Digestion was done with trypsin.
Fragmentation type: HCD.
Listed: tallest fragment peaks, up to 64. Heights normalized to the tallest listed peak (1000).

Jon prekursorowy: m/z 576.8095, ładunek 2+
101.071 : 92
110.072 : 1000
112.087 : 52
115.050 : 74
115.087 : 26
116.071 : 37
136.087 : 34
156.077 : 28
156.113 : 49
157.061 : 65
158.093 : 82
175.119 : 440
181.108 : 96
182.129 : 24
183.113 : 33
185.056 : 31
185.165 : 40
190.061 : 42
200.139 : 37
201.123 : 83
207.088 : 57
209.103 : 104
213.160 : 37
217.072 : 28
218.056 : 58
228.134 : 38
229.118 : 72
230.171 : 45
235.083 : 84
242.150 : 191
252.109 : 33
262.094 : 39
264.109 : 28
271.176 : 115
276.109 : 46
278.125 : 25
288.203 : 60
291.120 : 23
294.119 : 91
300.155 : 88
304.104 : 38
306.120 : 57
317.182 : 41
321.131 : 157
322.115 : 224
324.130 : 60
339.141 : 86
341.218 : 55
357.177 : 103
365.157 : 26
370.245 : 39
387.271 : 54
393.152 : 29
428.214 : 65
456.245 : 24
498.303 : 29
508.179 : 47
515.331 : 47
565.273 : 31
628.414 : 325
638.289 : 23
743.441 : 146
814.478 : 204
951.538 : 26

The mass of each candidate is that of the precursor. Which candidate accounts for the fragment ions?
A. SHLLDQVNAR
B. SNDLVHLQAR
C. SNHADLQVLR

C, sequence SNHADLQVLR.

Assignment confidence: confident
Fragment annotation: 101.071: Imm-Q | 110.072: Imm-H | 112.087: Imm-R-NH3 | 158.093: y1-NH3 | 175.119: y1 | 181.108: HA-CO internal | 185.056: b2-NH3 | 185.165: VL-CO internal | 200.139: QV-CO internal | 201.123: DL-CO internal | 209.103: HA internal | 213.160: VL internal | 228.134: QV internal | 229.118: DL internal | 242.150: LQ internal | 252.109: NH internal | 271.176: y2-NH3 | 288.203: y2 | 300.155: ADL internal | 321.131: b3-H2O | 322.115: b3-NH3 | 324.130: HAD internal | 339.141: b3 | 341.218: LQV internal | 357.177: DLQ internal | 370.245: y3-NH3 | 387.271: y3 | 393.152: b4-NH3 | 428.214: ADLQ internal | 456.245: DLQV internal | 498.303: y4-NH3 | 508.179: b5-NH3 | 515.331: y4 | 628.414: y5 | 638.289: b6 | 743.441: y6 | 814.478: y7 | 951.538: y8